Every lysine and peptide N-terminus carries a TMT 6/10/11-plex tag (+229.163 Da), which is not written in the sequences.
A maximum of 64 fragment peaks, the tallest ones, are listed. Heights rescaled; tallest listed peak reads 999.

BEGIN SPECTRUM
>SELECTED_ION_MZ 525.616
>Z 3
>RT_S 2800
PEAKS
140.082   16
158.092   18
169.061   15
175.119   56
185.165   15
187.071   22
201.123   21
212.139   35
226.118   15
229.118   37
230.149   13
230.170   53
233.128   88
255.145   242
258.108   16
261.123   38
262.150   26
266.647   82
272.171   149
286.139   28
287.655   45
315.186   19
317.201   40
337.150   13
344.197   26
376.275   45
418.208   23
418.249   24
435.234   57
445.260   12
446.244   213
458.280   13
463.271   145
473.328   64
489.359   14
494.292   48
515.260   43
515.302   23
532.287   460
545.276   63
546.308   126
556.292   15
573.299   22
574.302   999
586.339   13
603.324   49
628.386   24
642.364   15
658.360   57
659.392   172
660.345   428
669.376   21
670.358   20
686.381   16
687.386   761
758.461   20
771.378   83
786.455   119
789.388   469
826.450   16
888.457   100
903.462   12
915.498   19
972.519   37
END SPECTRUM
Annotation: 175.119 [y(1)+ +R] | 272.171 [y(2)+ +P] | 435.234 [y(3)+ +Y] | 532.287 [y(4)+ +P] | 266.647 [y(4)++] | 603.324 [y(5)+ +A] | 660.345 [y(6)+ +G] | 789.388 [y(7)+ +E] | 888.457 [y(8)+ +V] | 317.201 [b(1)+ +S] | 446.244 [b(2)+ +E] | 574.302 [b(3)+ +Q] | 687.386 [b(4)+ +L] | 786.455 [b(5)+ +V] | 915.498 [b(6)+ +E] | 972.519 [b(7)+ +G] | 158.092 [y(1)-NH3+] | 255.145 [y(2)-NH3+] | 418.208 [y(3)-NH3+] | 515.260 [y(4)-NH3+] | 771.378 [y(7)-H2O+] | 556.292 [b(3)-H2O+] | 669.376 [b(4)-H2O+] | 670.358 [b(4)-NH3+] | 418.249 [a(2)+] | 546.308 [a(3)+] | 659.392 [a(4)+] | 758.461 [a(5)+] | 169.061 [EG-H2O internal] | 187.071 [EG internal] | 201.123 [VE-CO internal] | 226.118 [GAP internal] | 229.118 [VE internal] | 233.128 [PY-CO internal] | 258.108 [EQ internal] | 261.123 [PY internal] | 286.139 [VEG internal] | 230.170 [whole tag]
Candidates, best first:
1) SEQLVEGAPYPR: 99%
Chemical formula: C67[13C]4H112N17[15N]O22
Theoretical neutral mass: 1573.8303 Da
Intensity explained: 86%
Protein: Integrin alpha-PS2 (if, P12080)
Location: 453-464
Species: Drosophila melanogaster
Measured neutral mass: 1573.826 Da
Order not fixed by the main ion series: none

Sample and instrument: In terms of species, the sample is from Drosophila melanogaster. The sample: run type: fraction series; strain: w1118; material: thorax (skeletal muscle), male; mixed conditions: age 1 week and 8 weeks; fraction: 5. enzyme=trypsin. Which instrument and fragmentation? Orbitrap Fusion and HCD.